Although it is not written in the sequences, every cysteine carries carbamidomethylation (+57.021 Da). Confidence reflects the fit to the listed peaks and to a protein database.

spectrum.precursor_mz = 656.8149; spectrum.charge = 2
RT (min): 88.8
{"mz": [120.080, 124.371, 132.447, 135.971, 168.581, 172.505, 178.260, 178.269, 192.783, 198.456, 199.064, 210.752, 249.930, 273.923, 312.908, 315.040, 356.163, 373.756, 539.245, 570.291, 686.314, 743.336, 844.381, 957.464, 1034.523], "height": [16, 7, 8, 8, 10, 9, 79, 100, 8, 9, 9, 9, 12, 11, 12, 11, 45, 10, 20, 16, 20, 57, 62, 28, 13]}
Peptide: LEGNRGSSSSYR, 60%
Neutral mass: 1311.615 Da
Fragment assignments: 686.314 y6, 743.336 y7 +G, 570.291 b5

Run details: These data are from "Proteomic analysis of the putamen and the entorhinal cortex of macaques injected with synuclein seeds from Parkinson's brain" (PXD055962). Experimental condition: organism: Papio (baboon). Protease: trypsin. Instrument and fragmentation method: Orbitrap Fusion Lumos, HCD.